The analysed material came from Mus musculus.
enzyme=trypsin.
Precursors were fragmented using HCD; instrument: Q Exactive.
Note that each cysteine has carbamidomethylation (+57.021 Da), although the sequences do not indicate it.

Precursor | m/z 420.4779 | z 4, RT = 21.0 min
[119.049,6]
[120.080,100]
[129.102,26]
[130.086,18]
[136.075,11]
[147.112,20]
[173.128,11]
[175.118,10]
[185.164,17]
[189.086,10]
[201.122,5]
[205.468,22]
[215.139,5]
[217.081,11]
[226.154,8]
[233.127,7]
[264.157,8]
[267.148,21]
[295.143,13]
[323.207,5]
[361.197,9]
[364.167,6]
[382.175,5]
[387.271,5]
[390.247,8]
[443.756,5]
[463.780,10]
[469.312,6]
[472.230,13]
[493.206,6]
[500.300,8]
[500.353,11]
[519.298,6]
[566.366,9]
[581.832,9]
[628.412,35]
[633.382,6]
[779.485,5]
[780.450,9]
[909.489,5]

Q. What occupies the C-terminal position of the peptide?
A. Lysine (K)

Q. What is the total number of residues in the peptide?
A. Its length is 14 residues.

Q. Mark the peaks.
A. y1 = 147.112, y4 = 469.312, y5 = 566.366, y7 = 779.485, y7 2+ = 390.247, y8 2+ = 463.780, b2 = 295.143, b3 = 382.175, y1-H2O = 129.102, y1-NH3 = 130.086, y9-H2O 2+ = 519.298, b3-H2O = 364.167, b4-H2O = 493.206, a2 = 267.148, int SE-CO = 189.086, int SE = 217.081, int PK = 226.154, int PPK = 323.207, int FGR = 361.197, imm. F = 120.080

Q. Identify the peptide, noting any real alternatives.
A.
1. FFSELEFGRPPPKK: 99%

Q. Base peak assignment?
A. Identity of m/z 120.080: imm. F - the immonium ion of phenylalanine.